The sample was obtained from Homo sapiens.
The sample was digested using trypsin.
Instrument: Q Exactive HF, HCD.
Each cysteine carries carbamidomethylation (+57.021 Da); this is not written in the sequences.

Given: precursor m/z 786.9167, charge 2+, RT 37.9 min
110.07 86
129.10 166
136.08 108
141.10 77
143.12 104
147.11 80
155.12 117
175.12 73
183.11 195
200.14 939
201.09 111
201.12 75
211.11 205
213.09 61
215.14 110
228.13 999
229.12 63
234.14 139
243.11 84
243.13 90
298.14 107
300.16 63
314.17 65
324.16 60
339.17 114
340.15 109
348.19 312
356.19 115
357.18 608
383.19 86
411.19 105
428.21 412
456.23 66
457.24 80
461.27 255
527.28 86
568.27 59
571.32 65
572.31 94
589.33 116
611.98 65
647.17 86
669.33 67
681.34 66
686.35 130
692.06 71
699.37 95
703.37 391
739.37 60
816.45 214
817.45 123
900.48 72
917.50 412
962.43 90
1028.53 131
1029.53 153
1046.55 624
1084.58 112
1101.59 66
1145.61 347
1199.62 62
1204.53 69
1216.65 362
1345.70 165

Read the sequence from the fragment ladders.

In neutral form, the 2+ precursor at m/z 786.9167 has a mass of 1571.819 Da.

The y ions, taken from the C-terminus, build up from water plus a proton (19.018):
y1 147.11: +128.09 = K
y2 234.14: +87.03 = S
y3 348.19: +114.05 = N
y4 461.27: +113.08 = L/I
y5 589.33: +128.06 = Q
y6 703.37: +114.04 = N
y7 816.45: +113.08 = L/I
y8 917.50: +101.05 = T
y9 1046.55: +129.05 = E
y10 1145.61: +99.06 = V
y11 1216.65: +71.04 = A
y12 1345.70: +129.05 = E
From the end of the y ladder to the whole peptide (MH+): 227.13 = a gap, perhaps A + R, or L/I + N, or Q + V

The b series goes from the N-terminus, and its starting value is a proton (1.007):
b2 228.13: +227.12 = a gap, perhaps A + R, or L/I + N, or Q + V
b3 357.18: +129.05 = E
b4 428.21: +71.03 = A
b5 527.28: +99.07 = V

Combined: (227.12 Da)EAVETLNQLNSK. These steps give only the mass of each gap. Each L may be isoleucine.

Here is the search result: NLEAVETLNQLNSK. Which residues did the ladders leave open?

227.12 Da is NL, whose residues add up to 227.127.
Whole peptide: calculated 1571.816 Da, measured 1571.819.

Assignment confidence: 99%
Peaks accounted for: 129.10 is y1-H2O, 147.11 is y1, 200.14 is a2, 201.09 is int EA, 201.12 is int VE-CO, 211.11 is b2-NH3, 215.14 is int TL, 228.13 is b2, 229.12 is int VE, 234.14 is y2, 243.11 is int NQ, 243.13 is int LE, 300.16 is int EAV, 314.17 is int LEA, 339.17 is b3-H2O, 340.15 is b3-NH3, 348.19 is y3, 356.19 is int LNQ, 357.18 is b3, 411.19 is b4-NH3, 428.21 is b4, 457.24 is int TLNQ, 461.27 is y4, 527.28 is b5, 571.32 is y5-H2O, 572.31 is y5-NH3, 589.33 is y5, 686.35 is y6-NH3, 703.37 is y6, 739.37 is b7-H2O, 816.45 is y7, 900.48 is y8-NH3, 917.50 is y8, 1028.53 is y9-H2O, 1029.53 is y9-H2O 13C, 1046.55 is y9, 1145.61 is y10, 1199.62 is y11-NH3, 1216.65 is y11, 1345.70 is y12